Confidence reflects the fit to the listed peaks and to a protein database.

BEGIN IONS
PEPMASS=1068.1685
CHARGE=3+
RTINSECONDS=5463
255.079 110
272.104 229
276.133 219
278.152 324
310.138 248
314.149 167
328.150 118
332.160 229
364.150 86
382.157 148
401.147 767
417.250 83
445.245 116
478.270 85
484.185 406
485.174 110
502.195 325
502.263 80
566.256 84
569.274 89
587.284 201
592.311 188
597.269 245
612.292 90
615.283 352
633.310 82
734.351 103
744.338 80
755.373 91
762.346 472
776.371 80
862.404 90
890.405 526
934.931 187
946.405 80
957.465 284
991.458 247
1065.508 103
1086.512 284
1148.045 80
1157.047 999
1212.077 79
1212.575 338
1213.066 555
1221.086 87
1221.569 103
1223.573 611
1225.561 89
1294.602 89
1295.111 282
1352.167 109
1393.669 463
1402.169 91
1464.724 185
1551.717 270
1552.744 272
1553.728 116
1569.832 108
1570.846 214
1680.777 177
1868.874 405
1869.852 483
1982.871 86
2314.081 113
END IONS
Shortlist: {"C[+71.0371]PETLFQPSFIGMESAGIHETTYNSIMK": "99%"}
Elemental formula: C141H216N34O45S3 | Calculated mass: 3201.4821 Da | Precursor error: +0.5 ppm | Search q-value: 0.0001 | Measured neutral mass: 3201.484 Da
Ion assignments: 272.104 = b2 | 276.133 = FQ internal | 278.152 = y2 | 310.138 = PET-H2O internal | 314.149 = PSF-H2O internal | 328.150 = PET internal | 332.160 = PSF internal | 401.147 = b3 | 445.245 = PSFI internal | 478.270 = y4 | 484.185 = b4-H2O | 502.195 = b4 | 502.263 = PSFIG internal | 587.284 = a5 | 592.311 = y5 | 597.269 = b5-H2O | 612.292 = y10++ | 615.283 = b5 | 734.351 = a6 | 744.338 = b6-H2O | 755.373 = y6 | 762.346 = b6 | 776.371 = y14++ | 862.404 = a7 | 890.405 = b7 | 934.931 = y17++ | 957.465 = y8 | 991.458 = y18++ | 1086.512 = y9 | 1148.045 = y21-H2O++ | 1157.047 = y21++ | 1212.077 = y22-H2O++ | 1212.575 = y22-NH3++ | 1221.086 = y22++ | 1221.569 = b10 | 1223.573 = y10 | 1294.602 = y23++ | 1393.669 = y12 | 1464.724 = y13 | 1551.717 = y14 | 1680.777 = y15 | 1868.874 = y17

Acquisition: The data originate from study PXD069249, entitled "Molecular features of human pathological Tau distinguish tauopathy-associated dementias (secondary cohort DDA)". Species sampled: Homo sapiens. The sample: material: brain tissue, Brodmann area 39; extract: sarkosyl-insoluble fraction; clinical group: progressive supranuclear palsy. Cleaved with trypsin. Which instrument and fragmentation? Q Exactive HF and HCD.